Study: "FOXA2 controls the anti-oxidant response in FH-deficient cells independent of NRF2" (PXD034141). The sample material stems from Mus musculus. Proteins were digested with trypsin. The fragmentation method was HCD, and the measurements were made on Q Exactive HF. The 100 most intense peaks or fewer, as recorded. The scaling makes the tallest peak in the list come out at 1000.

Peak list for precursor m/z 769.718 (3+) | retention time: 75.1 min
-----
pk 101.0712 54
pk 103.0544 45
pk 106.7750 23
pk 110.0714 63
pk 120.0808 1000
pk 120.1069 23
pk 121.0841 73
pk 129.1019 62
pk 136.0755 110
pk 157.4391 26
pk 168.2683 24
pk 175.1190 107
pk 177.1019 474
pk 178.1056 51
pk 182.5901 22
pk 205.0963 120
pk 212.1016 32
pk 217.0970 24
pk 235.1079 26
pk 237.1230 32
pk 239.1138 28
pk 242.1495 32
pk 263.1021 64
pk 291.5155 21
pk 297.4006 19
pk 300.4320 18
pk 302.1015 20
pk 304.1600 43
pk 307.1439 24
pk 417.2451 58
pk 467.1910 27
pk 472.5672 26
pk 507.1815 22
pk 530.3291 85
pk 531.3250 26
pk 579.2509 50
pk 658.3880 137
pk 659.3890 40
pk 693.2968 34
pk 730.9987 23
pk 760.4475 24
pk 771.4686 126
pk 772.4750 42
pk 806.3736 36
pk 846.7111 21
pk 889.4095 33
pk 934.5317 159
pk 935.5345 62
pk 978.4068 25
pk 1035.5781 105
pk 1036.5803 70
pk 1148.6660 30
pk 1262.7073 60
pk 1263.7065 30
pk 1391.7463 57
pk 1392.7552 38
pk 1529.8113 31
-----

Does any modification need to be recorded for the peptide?
No modification to report.

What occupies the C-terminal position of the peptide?
Arginine [R].

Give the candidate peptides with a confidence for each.
GFFDPNTHENLTYLQLLER (high, 99%)

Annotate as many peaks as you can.
y(1)+ at 175.1190; y(2)+ at 304.1600; y(3)+ at 417.2451; y(4)+ at 530.3291; y(5)+ at 658.3880; y(6)+ at 771.4686; y(7)+ at 934.5317; y(8)+ at 1035.5781; y(9)+ at 1148.6660; y(10)+ at 1262.7073; y(11)+ at 1391.7463; b(2)+ at 205.0963; b(4)+ at 467.1910; b(15)++ at 889.4095; a(2)+ at 177.1019; PN internal at 212.1016; FD-CO internal at 235.1079; TH internal at 239.1138; LQ internal at 242.1495; FD internal at 263.1021; PNTHE internal at 579.2509; PNTHEN internal at 693.2968; immonium Q at 101.0712; immonium H at 110.0714; immonium F at 120.0808; immonium Y at 136.0755; immonium F isotope at 121.0841; a(2)+ isotope at 178.1056; y(5)+ isotope at 659.3890; y(6)+ isotope at 772.4750; y(7)+ isotope at 935.5345; y(8)+ isotope at 1036.5803; y(10)+ isotope at 1263.7065; y(11)+ isotope at 1392.7552

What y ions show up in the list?
y1, y2, y3, y4, y5, y6, y7, y8, y9, y10 and y11.

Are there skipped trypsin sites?
No, none.

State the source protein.
Plectin (Plec, Q9QXS1), residues 2996 to 3014; the same sequence is also encoded elsewhere (other genes: 1).

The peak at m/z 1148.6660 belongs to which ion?
m/z 1148.6660 is identified as y(9)+, representing the last 9 residues (LTYLQLLER), charge 1+.